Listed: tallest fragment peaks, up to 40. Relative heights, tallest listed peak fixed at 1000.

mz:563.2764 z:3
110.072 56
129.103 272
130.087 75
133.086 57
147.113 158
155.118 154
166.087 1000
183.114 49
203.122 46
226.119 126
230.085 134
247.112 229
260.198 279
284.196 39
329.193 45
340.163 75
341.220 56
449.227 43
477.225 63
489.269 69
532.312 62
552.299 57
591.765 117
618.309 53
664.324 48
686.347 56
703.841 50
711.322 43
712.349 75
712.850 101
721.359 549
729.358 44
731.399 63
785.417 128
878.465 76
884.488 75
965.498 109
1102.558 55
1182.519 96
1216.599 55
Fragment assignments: 721.359 (y(12)++), 260.198 (y(2)), 129.103 (y(1)-H2O), 247.112 (b(2)), 147.113 (y(1)), 226.119 (internal-PQ), 591.765 (b(10)-NH3++), 965.498 (y(8)), 712.850 (y(12)-NH3++), 1182.519 (b(10)-NH3), 878.465 (y(7)), 340.163 (internal-PQN), 712.349 (y(12)-H2O++), 130.087 (y(1)-NH3), 489.269 (y(4)), 731.399 (y(6)), 477.225 (internal-PQNH), 110.072 (imm. H), 1102.558 (y(9)), 1216.599 (y(10)), 618.309 (y(5)), 183.114 (b(2)-CH4SO), 664.324 (y(11)-NH3++), 711.322 (internal-PQNHSF)
Best hit: VM[+15.9949]PQNHSFLENDLK
Confidence: very strong
Modifications: oxidation on M2
Elemental formula: C73H114N20O24S
Theoretical neutral mass: 1686.8036 Da
Explained intensity: 59%
Source protein: ATPase PAAT (PAAT, Q9H8K7)
Stretches of unproven order: V1-M2, P3-Q4, N11-D12

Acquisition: Sample: Homo sapiens. The proteins had been digested by trypsin. Ion dissociation was performed by HCD.